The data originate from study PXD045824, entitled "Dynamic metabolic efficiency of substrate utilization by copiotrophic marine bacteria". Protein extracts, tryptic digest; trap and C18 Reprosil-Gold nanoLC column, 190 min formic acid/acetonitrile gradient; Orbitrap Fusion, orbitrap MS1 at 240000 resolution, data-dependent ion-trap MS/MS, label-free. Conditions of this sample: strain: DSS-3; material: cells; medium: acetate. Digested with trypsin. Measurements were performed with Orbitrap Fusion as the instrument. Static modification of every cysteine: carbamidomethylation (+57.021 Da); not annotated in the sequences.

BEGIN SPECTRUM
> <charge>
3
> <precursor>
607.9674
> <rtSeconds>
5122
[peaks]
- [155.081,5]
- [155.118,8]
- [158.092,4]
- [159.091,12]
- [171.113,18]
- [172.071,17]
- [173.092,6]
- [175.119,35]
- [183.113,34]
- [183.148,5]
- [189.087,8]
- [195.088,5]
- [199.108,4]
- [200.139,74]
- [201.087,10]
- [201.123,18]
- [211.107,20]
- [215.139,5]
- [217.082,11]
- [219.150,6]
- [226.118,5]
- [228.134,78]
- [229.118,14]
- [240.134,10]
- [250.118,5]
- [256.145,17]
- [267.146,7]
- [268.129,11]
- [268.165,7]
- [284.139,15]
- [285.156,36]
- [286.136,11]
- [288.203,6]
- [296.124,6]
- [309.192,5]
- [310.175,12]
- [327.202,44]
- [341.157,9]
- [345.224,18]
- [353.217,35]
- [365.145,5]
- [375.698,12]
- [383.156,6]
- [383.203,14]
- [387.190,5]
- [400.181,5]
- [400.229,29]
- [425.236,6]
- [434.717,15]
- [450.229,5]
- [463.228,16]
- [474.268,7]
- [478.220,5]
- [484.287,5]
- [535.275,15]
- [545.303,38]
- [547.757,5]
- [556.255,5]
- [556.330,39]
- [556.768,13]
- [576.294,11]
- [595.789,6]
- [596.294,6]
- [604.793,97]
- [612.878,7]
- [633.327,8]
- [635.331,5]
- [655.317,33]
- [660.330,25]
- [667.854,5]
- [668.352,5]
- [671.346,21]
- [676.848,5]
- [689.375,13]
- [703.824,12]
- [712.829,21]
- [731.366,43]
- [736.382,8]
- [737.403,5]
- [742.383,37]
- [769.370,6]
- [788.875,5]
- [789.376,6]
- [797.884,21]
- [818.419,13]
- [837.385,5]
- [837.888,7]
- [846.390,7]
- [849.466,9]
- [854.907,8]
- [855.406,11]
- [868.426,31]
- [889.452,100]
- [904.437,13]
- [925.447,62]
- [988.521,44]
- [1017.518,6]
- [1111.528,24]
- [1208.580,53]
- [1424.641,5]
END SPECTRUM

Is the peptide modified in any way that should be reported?
No reportable modification.

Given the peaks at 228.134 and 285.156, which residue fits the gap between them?
For a gap of 57.022, the match is glycine (G), with residue mass 57.021.

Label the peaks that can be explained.
175.12 = y1, 345.22 = y3, 474.27 = y4, 545.30 = y5, 660.33 = y6, 731.37 = y7, 868.43 = y8, 434.72 = y8^2, 925.45 = y9, 463.23 = y9^2, 1111.53 = y10, 1208.58 = y11, 604.79 = y11^2, 655.32 = y12^2, 712.83 = y13^2, 769.37 = y14^2, 797.88 = y15^2, 854.91 = y16^2, 228.13 = b2, 285.16 = b3, 158.09 = y1-NH3, 547.76 = y10-NH3^2, 595.79 = y11-H2O^2, 703.82 = y13-H2O^2, 788.88 = y15-H2O^2, 789.38 = y15-NH3^2, 846.39 = y16-NH3^2, 211.11 = b2-NH3, 267.15 = b3-H2O, 268.13 = b3-NH3, 200.14 = a2, 171.11 = internal GL, 172.07 = internal NG, 173.09 = internal AE-CO, 189.09 = internal DT-CO, 195.09 = internal GH, 199.11 = internal TP, 201.09 = internal AE, 201.12 = internal LD-CO, 217.08 = internal DT, 229.12 = internal LD, 256.15 = internal PW-CO, 284.14 = internal PW, 387.19 = internal GLDT, 400.18 = internal NGLD, 478.22 = internal PWGH, 159.09 = W immonium, 596.29 = y11-H2O^2 iso1, 855.41 = y16^2 iso1

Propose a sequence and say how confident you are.
INGLDTPWGHADAEAVR
Assignment confidence: almost certain, 99%
Likely co-fragmented peptide: RVIDHEVYGLTSPLLTTSDGKK/4 at m/z 608.08, with 484.29 = b4, 635.33 = y6, 736.38 = y7, 849.47 = y8